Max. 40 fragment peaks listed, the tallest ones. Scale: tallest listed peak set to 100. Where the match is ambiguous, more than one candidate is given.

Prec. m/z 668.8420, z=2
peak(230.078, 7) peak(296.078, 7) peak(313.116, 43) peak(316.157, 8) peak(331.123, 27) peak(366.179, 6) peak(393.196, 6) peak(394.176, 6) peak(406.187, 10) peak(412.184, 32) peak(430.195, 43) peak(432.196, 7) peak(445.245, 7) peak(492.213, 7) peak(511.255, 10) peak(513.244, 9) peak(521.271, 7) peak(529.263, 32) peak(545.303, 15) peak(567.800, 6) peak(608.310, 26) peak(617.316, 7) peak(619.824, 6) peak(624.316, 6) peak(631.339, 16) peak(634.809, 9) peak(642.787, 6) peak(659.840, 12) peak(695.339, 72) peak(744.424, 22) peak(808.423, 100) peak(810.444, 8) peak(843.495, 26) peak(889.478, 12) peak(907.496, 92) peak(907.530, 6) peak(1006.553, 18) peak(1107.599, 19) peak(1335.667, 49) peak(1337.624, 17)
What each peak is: 521.271 [y(5)], 608.310 [y(6) +S], 695.339 [y(7) +S], 808.423 [y(8) +L], 907.496 [y(9) +V], 1006.553 [y(10) +V], 1107.599 [y(11) +T], 230.078 [b(2) +ND], 331.123 [b(3) +T], 430.195 [b(4) +V], 529.263 [b(5) +V], 631.339 [y(7)-CH4SO], 744.424 [y(8)-CH4SO], 843.495 [y(9)-CH4SO], 889.478 [y(9)-H2O], 445.245 [y(9)-H2O 2+], 545.303 [y(11)-H2O 2+], 313.116 [b(3)-H2O], 412.184 [b(4)-H2O], 511.255 [b(5)-H2O], 659.840 [p-H2O 2+]
First choice: NDTVVLSSGM(ox)IGK
Assignment confidence: firm
PTMs: oxidation on M10
Elemental formula: C55H97N15O21S
Theoretical neutral mass: 1335.6704 Da
Precursor mass error: -0.7 ppm
Bond coverage: 7 of 12
Protein match: Sec translocon accessory complex subunit YajC (CCNA_02071, A0A0H3CB17)
Location: 48-60
Neutral mass: 1335.669 Da
Order taken from the database: N1-D2, G9-K13

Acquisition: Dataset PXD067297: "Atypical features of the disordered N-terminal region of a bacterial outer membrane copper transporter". Taxon: Caulobacter vibrioides NA1000. Sample conditions: strain: NA1000; medium: PYE. Digestion: trypsin. Acquisition instrument: timsTOF Pro.